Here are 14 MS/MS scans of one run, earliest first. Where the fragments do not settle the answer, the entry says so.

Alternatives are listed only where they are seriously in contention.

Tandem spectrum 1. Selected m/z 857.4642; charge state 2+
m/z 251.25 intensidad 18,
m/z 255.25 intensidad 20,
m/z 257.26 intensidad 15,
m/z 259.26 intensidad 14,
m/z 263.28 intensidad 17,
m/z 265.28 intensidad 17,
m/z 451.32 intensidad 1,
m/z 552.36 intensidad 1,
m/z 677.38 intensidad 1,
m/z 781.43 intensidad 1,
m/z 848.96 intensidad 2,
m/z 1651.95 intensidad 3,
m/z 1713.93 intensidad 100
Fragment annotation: parent 1713.93, parent-NH3 2+ 848.96, y2 552.36, b4 677.38, y4 781.43, y1 451.32
Likeliest peptide: [TMTpro]-VESGQQNDTK[TMTpro] 0.90
Precursor mass error: -3.0 ppm | Matched intensity: 50% | Bond coverage: 4 of 9 | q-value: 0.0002

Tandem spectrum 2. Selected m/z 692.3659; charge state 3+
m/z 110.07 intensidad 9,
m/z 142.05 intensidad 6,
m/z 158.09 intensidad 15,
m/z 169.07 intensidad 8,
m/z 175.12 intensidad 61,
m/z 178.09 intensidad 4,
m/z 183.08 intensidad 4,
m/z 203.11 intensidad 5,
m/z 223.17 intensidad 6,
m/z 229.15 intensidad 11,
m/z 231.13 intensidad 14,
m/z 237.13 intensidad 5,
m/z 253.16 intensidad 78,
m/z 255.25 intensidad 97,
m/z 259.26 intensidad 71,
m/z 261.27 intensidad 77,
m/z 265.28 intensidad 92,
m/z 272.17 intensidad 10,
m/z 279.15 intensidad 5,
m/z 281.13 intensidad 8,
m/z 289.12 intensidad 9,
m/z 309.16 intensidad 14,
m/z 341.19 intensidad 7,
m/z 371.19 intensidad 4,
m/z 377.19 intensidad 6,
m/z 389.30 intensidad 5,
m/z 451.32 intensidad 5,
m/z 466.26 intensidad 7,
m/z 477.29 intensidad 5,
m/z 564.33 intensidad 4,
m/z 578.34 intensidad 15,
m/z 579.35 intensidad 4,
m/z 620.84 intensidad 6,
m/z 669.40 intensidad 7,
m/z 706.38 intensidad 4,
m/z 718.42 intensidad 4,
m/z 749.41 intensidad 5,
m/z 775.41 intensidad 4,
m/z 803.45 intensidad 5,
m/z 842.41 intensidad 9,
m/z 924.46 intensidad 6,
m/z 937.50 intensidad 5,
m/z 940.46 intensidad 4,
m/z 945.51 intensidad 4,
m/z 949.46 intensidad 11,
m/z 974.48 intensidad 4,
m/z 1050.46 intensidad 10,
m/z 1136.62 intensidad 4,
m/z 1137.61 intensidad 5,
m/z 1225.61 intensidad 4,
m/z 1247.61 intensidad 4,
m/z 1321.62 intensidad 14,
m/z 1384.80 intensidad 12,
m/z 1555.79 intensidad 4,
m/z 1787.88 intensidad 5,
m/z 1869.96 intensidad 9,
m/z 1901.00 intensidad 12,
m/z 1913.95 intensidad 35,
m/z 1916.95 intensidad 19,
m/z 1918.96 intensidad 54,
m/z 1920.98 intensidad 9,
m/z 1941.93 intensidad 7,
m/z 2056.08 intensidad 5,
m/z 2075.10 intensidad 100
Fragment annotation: y1 175.12, y1-NH3 158.09, b17 1901.00, y17 2+ 842.41, y7 669.40, y13 2+ 620.84, b16 1787.88, y12-NH3 1136.62, b4 706.38
Likeliest peptide: [TMTpro]-SEGQESPGSSRPGVAGLR 0.90
Precursor mass error: +1.5 ppm | Matched intensity: 12% | Bond coverage: 6 of 17 | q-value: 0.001

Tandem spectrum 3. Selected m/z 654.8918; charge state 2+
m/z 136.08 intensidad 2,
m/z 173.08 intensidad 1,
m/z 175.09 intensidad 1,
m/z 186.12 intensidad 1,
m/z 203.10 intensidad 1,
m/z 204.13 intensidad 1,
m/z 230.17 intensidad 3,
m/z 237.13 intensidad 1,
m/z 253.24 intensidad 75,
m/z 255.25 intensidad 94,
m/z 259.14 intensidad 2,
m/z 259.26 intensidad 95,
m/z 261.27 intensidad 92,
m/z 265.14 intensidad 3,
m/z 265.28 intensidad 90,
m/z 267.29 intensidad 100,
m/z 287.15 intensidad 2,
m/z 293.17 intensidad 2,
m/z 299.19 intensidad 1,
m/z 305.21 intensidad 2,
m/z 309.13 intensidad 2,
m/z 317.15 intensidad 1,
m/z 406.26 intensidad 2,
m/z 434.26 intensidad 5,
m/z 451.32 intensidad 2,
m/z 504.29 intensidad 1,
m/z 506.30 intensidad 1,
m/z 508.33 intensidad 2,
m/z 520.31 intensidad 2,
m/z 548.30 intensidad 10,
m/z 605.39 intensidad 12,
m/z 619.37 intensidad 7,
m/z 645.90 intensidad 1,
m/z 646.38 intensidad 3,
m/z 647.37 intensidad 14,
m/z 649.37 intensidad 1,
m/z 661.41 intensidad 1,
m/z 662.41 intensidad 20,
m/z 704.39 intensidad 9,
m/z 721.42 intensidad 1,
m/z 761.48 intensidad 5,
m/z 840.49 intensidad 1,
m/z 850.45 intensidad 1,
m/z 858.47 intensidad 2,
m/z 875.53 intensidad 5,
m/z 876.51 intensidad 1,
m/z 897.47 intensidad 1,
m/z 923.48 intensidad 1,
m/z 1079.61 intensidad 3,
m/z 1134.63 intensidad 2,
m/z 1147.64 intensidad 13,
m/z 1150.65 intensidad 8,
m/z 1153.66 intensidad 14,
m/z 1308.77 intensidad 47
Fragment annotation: parent 1308.77, y4 662.41, b3 647.37, y3 605.39, b2 548.30, b4 704.39, a3 619.37, y5 761.48, b1 434.26, y6 875.53, parent-NH3 2+ 646.38, b6 858.47, a1 406.26, whole tag 305.21, a2 520.31, y1 451.32, y2 508.33
Likeliest peptide: [TMTpro]-ENVGPGK[TMTpro] 0.90
Precursor mass error: -0.3 ppm | Matched intensity: 19% | Bond coverage: 6 of 6 | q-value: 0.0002

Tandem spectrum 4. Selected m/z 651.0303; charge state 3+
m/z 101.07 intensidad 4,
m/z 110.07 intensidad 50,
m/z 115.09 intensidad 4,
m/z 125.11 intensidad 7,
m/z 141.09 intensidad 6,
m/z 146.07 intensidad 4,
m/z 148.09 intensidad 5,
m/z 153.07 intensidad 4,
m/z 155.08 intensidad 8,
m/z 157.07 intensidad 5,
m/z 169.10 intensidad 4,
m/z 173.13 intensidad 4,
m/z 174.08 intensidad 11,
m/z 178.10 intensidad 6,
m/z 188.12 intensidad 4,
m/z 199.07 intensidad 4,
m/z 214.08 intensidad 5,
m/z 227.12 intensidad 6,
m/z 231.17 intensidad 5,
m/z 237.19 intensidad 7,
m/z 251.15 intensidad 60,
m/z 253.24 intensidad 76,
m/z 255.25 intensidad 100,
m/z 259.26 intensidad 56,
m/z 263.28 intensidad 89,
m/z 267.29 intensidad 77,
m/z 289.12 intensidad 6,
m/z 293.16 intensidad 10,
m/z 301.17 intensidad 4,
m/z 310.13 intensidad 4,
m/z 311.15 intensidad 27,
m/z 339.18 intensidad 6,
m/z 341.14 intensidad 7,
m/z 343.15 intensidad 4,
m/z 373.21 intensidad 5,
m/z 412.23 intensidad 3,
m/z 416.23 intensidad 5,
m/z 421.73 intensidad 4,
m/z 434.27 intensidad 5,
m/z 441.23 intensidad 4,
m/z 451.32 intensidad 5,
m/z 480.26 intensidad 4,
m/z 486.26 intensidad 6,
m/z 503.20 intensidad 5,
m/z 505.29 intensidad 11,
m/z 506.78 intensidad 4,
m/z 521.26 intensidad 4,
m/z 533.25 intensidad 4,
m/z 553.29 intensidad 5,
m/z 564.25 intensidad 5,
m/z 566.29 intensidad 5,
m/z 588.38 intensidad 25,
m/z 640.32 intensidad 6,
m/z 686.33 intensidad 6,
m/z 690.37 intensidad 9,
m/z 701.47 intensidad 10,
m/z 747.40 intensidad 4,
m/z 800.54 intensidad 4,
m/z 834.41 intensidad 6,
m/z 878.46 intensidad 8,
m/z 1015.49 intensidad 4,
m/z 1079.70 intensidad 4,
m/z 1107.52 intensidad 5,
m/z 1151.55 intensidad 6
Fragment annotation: immonium H 110.07, y2 588.38, b2 505.29, y3 701.47, b4 690.37, b6 878.46, b9 1151.55, y1 451.32, y4 800.54
Likeliest peptide: [TMTpro]-AEANTSSGEVIHK[TMTpro] 0.90
Precursor mass error: +1.2 ppm | Matched intensity: 15% | Bond coverage: 7 of 12 | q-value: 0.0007

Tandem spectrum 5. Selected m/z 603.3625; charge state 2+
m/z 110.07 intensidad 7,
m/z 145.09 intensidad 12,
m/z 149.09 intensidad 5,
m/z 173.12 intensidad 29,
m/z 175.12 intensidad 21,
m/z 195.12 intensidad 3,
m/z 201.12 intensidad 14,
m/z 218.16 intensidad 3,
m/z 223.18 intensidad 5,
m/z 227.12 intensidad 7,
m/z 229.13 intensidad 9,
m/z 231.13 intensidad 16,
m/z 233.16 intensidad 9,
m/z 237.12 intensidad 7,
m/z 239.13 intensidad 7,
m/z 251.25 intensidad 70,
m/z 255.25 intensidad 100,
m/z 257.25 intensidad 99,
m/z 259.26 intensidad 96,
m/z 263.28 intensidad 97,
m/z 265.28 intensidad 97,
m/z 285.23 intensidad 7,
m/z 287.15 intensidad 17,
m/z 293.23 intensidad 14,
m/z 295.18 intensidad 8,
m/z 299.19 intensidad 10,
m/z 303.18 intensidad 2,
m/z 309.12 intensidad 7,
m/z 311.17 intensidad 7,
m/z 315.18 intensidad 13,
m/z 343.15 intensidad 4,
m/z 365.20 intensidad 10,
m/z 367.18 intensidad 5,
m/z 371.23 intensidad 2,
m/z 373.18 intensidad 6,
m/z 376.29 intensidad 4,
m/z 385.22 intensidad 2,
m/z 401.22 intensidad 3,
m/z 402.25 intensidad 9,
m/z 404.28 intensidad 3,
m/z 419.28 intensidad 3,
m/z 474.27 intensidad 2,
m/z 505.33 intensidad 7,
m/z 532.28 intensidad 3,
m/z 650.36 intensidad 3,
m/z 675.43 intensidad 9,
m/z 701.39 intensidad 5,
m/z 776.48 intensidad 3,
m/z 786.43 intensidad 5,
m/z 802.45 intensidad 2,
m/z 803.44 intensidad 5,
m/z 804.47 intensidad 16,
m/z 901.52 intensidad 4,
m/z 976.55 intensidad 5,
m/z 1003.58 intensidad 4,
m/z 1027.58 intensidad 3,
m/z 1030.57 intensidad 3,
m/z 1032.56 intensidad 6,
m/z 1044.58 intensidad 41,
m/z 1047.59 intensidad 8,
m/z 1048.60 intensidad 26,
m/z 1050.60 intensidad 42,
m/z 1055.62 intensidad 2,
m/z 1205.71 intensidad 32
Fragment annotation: parent 1205.71, y1 175.12, b5 804.47, y3 402.25, b4 675.43, b2 505.33, y6 701.39, a1 376.29, b1 404.28, a5 776.48, y3-NH3 385.22, y2 303.18, y7 802.45
Likeliest peptide: [TMTpro]-VTVAEVQR 0.90
Precursor mass error: +0.3 ppm | Matched intensity: 11% | Bond coverage: 6 of 7 | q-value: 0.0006

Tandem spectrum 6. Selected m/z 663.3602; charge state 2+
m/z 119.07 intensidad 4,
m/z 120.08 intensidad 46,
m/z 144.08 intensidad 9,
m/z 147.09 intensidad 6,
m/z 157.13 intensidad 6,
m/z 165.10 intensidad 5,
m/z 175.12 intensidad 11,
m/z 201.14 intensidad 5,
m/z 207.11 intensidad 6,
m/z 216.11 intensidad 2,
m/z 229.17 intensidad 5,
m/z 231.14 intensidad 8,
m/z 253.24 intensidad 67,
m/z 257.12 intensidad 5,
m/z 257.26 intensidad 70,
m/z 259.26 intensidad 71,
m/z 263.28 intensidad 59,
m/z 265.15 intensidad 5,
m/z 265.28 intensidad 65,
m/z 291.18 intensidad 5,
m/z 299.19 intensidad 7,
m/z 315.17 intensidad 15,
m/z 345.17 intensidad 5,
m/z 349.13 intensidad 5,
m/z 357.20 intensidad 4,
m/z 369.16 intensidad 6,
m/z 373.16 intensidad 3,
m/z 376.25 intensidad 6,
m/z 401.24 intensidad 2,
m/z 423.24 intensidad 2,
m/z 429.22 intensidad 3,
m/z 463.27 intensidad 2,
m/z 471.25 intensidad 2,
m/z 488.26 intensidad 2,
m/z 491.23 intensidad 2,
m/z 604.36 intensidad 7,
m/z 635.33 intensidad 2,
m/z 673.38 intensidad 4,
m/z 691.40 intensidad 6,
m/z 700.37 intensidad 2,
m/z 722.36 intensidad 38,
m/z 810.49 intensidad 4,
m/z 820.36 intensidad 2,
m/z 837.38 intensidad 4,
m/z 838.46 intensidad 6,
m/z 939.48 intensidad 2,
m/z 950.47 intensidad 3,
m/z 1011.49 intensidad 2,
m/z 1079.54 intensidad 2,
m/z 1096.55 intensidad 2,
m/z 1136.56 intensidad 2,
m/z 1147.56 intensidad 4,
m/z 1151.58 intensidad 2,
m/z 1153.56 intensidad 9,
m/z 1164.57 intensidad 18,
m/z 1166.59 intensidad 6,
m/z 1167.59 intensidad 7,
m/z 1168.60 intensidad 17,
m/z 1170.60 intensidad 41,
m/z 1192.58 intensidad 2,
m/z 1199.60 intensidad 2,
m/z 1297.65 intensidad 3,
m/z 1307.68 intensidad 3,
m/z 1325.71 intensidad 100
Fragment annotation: parent 1325.71, immonium F 120.08, y6 722.36, y1 175.12, b3 604.36, b4 691.40, b5 838.46, b1 376.25, b4-H2O 673.38, y7 837.38, y8 950.47, y5 635.33, y4 488.26, b8 1151.58, y7-NH3 820.36
Likeliest peptide: [TMTpro]-AIDSFQQGR 0.99
Precursor mass error: -0.1 ppm | Matched intensity: 29% | Bond coverage: 6 of 8 | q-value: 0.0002

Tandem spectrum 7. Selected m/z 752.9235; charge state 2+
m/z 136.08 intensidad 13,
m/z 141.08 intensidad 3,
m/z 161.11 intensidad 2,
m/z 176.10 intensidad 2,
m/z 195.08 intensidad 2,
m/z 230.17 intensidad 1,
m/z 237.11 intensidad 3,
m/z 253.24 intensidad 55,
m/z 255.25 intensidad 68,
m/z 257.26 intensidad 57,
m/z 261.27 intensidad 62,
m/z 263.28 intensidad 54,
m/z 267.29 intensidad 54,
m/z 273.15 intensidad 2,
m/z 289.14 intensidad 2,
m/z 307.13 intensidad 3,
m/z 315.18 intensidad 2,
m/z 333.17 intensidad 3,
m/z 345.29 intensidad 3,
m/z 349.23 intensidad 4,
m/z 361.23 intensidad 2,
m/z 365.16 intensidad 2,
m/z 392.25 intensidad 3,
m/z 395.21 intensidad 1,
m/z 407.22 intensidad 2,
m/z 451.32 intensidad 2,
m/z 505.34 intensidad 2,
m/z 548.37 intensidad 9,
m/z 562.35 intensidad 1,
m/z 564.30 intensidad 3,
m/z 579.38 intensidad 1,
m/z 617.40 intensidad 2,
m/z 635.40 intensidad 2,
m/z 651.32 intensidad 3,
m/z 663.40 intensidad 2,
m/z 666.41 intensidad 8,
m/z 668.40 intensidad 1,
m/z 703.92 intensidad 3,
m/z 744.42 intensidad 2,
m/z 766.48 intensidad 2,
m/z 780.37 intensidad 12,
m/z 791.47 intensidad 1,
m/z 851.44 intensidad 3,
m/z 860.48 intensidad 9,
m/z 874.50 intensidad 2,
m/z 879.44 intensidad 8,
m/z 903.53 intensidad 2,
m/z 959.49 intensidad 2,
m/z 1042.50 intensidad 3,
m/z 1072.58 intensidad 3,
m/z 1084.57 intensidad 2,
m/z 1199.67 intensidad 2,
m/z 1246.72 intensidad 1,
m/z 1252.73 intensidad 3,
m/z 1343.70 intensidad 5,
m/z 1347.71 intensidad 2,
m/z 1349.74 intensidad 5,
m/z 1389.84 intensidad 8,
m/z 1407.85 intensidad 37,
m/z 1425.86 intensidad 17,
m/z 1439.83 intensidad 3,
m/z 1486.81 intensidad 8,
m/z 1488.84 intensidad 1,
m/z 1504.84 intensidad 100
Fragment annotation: parent 1504.84, y9 1072.58, b5 874.50, parent-NH3 2+ 744.42, y8 959.49
Likeliest peptide: [TMTpro]-QLQAELQSQR 0.90
Precursor mass error: -0.4 ppm | Matched intensity: 16% | Bond coverage: 3 of 9 | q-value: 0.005
Probable second peptide in the scan: [TMTpro]-SGDSEVYQM[Oxidation]GDVSQK[TMTpro]/3 at m/z 752.04, with y1 451.32, y2 579.38, y3 666.41, b5 780.37, b6 879.44, b7 1042.50, y7 1084.57

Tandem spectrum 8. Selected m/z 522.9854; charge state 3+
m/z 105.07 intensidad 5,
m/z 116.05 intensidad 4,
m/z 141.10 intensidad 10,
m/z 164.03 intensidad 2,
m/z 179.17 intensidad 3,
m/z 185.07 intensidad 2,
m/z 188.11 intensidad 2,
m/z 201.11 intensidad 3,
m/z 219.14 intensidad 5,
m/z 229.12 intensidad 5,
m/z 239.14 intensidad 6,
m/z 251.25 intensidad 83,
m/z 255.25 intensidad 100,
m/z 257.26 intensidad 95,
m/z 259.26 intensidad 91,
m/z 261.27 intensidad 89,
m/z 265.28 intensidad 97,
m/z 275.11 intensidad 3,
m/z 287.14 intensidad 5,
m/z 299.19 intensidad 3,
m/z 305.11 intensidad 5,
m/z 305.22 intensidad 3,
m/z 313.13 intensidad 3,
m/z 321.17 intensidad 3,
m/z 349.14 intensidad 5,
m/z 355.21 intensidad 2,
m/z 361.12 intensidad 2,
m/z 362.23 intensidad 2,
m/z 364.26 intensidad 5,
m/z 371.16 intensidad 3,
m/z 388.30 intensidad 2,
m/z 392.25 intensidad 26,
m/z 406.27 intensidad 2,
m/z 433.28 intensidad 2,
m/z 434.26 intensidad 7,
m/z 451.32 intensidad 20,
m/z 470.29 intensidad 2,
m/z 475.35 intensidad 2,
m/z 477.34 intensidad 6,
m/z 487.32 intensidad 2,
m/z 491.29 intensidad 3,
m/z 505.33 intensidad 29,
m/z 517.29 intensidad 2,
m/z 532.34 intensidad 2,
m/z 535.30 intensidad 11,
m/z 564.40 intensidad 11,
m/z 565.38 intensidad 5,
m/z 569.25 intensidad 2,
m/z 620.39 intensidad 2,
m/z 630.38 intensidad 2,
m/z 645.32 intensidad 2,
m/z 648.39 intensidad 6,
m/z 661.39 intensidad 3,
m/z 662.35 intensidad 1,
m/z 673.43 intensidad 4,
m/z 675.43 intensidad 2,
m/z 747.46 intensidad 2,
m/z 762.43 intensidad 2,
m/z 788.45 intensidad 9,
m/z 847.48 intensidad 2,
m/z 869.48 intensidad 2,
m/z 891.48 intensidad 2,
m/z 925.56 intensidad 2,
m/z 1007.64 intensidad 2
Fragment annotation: b2 505.33, b1 392.25, y1 451.32, y2 564.40, b5 788.45, a2 477.34, b4 673.43, b2-H2O 487.32, y3-NH3 675.43
Likeliest peptide: [TMTpro]-SIPADSQIK[TMTpro] 0.90
Precursor mass error: +4.4 ppm | Matched intensity: 13% | Bond coverage: 6 of 8 | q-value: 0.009

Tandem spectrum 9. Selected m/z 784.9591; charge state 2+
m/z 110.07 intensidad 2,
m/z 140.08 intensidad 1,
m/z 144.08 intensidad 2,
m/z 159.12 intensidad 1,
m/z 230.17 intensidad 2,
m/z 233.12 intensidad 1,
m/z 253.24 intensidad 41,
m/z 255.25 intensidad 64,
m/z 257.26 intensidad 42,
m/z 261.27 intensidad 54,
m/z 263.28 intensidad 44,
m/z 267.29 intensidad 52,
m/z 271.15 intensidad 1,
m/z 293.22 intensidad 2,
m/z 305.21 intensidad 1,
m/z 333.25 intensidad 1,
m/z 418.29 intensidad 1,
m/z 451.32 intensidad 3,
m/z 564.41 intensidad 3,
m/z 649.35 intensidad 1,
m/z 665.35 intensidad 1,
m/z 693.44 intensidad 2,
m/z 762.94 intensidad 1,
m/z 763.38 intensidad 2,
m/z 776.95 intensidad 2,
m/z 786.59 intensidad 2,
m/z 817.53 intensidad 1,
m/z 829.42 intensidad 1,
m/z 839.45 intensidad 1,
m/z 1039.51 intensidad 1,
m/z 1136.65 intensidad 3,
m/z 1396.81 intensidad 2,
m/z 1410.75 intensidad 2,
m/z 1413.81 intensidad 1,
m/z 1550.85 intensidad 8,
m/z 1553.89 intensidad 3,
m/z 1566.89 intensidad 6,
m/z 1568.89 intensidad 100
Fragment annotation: y7 1136.65, y2 564.41, y1 451.32, y3 693.44, b4 763.38, b3 649.35
Likeliest peptide: [TMTpro]-QTDNLELK[TMTpro] 0.90
Precursor mass error: -1.9 ppm | Matched intensity: 3% | Bond coverage: 6 of 7 | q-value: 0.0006

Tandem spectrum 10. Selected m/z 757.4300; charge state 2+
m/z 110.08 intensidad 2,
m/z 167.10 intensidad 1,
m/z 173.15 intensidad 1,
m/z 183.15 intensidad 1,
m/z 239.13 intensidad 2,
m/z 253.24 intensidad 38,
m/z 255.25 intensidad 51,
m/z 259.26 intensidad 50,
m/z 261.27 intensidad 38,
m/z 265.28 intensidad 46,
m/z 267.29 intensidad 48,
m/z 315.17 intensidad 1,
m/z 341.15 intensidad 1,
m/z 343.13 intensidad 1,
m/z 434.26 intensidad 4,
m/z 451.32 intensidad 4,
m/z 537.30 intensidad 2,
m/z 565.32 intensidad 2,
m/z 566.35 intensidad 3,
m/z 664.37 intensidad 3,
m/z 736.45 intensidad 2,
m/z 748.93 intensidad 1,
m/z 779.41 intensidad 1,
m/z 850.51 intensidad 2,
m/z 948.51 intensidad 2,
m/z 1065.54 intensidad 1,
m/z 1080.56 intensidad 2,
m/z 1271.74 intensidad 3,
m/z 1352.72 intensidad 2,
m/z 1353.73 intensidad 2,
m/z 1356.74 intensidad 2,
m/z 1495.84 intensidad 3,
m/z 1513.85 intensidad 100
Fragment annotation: parent 1513.85, b1 434.26, y1 451.32, b3 664.37, y2 566.35, y5 850.51, b6 948.51, a2 537.30, y4 736.45, parent-NH3 2+ 748.93
Likeliest peptide: [TMTpro]-EMVNGLDK[TMTpro] 0.90
Precursor mass error: -0.8 ppm | Matched intensity: 29% | Bond coverage: 5 of 7 | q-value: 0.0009

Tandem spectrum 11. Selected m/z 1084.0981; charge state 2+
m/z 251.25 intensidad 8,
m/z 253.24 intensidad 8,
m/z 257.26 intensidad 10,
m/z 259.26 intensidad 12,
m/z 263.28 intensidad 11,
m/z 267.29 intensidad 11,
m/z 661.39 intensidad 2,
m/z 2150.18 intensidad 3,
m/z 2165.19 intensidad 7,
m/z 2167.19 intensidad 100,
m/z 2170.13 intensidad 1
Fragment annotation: parent 2167.19, b3 661.39
Likeliest peptide: [TMTpro]-NLEPEWATAATEVK[TMTpro] 0.60

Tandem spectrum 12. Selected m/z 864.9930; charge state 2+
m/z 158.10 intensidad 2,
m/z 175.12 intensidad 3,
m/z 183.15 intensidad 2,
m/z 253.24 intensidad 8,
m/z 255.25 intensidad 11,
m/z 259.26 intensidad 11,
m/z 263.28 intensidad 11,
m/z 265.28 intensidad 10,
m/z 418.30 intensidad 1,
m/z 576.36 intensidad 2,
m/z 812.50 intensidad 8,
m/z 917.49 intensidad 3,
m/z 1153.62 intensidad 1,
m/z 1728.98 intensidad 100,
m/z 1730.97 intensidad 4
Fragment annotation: parent 1728.98, y7 812.50, y1 175.12, b6 917.49, y1-NH3 158.10, b3 576.36, y10 1153.62, b1 418.30
Likeliest peptide: [TMTpro]-LSAPEDPLVQSLR 0.90
Precursor mass error: -1.6 ppm | Matched intensity: 68% | Bond coverage: 4 of 12 | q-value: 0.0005

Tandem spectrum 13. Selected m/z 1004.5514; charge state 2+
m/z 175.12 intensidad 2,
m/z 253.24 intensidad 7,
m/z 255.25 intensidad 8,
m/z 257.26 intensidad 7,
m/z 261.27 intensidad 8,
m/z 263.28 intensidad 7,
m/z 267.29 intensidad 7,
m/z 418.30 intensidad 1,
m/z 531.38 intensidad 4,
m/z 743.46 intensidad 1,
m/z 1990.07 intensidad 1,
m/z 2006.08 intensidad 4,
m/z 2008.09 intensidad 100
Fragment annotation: parent 2008.09, b2 531.38, y1 175.12, b1 418.30, b4 743.46
Likeliest peptide: [TMTpro]-LIPDELAPTYSLDTR 0.90
Precursor mass error: +1.7 ppm | Matched intensity: 68% | Bond coverage: 4 of 14 | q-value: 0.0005

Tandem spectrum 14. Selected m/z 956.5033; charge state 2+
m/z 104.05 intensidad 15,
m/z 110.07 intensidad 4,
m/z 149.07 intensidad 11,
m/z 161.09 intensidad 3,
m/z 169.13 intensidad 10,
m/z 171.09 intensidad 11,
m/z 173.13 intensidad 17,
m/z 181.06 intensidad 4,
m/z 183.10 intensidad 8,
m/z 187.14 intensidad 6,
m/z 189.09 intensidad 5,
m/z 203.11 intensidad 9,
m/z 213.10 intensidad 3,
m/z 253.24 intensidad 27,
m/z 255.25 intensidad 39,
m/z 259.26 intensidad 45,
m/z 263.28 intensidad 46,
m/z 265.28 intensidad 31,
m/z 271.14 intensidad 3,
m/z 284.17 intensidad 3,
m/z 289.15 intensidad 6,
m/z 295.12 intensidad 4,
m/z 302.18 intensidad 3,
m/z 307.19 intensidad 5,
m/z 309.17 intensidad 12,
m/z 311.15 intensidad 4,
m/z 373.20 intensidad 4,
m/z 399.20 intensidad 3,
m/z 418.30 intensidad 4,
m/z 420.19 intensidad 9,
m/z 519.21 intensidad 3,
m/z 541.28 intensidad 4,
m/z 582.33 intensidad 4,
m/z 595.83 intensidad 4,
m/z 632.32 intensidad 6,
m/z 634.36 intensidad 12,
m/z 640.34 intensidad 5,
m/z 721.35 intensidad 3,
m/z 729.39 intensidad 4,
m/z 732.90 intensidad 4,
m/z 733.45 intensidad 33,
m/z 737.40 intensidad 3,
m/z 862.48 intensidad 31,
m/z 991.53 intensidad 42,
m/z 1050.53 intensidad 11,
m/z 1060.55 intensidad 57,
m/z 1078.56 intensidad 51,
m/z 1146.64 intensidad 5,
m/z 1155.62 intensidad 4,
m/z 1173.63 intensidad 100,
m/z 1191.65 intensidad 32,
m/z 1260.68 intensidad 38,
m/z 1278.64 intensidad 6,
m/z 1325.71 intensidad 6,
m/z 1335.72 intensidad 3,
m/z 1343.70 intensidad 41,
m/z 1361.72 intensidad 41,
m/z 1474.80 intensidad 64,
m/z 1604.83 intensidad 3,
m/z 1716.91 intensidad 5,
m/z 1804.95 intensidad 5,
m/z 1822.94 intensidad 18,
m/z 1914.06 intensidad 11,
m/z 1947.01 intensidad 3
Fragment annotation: b8-H2O 1173.63, b11-H2O 1474.80, b7-H2O 1060.55, b7 1078.56, b6 991.53, b10-H2O 1361.72, b9-H2O 1260.68, b4 733.45, b8 1191.65, b5 862.48, b14 1822.94, immonium M 104.05, y10 1050.53, y4 420.19, y3 289.15, y12 1278.64, b14-H2O 1804.95, b1 418.30, y7 721.35, y2 161.09
Likeliest peptide: [TMTpro]-LSEVEESISTLMQAA 0.99
Precursor mass error: +4.7 ppm | Matched intensity: 56% | Bond coverage: 11 of 14 | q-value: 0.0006

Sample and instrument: Species: Cricetulus griseus. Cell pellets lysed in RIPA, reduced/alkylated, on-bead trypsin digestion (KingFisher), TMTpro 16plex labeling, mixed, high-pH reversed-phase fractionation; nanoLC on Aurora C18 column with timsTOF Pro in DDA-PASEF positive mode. Sample details: run type: fraction series; strain: CHO-K1 GS; material: cells; extract: tryptic peptides, high pH reversed-phase fraction; fraction: fraction 2. The enzyme used for digestion was trypsin. Note that the instrument was timsTOF Pro.